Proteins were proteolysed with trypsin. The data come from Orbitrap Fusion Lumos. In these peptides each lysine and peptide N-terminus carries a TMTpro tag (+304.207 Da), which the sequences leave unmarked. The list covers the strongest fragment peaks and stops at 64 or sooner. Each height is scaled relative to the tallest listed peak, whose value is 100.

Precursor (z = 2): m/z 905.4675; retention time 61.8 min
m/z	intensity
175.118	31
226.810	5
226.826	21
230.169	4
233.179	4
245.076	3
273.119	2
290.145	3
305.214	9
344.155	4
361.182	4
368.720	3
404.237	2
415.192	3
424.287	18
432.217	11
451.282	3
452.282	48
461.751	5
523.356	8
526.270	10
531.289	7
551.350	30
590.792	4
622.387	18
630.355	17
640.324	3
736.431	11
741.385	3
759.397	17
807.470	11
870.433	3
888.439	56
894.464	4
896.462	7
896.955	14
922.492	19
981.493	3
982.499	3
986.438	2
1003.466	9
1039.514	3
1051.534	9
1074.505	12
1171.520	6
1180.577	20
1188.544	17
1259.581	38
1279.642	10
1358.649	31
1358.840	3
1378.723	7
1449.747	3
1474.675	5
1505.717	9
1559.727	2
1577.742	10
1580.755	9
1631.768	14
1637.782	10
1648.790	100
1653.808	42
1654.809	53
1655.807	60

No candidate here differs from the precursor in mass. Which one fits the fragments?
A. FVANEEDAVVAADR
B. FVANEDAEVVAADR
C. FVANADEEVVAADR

C; FVANADEEVVAADR. Tally of matched b and y ions: 18 for A, 20 for B and 24 for C.

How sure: 99%
Peak identities:
888.44,y8
452.28,b1
1259.58,y12
175.12,y1
1358.65,y13
551.35,b2
1180.58,b8
922.49,b6
424.29,a1
622.39,b3
1188.54,y11
759.40,y7
630.36,y6
896.96,precursor-NH3 2+
1074.51,y10
736.43,b4
807.47,b5
432.22,y4
1279.64,b9
1003.47,y9
1051.53,b7
305.21,whole tag
523.36,a2
531.29,y5
1378.72,b10
896.46,precursor-H2O 2+
1171.52,y11-NH3
344.16,y3-NH3
361.18,y3
870.43,y8-H2O
1449.75,b11
290.15,y2
245.08,int. DE
415.19,y4-NH3
741.39,y7-H2O
273.12,y2-NH3
986.44,y9-NH3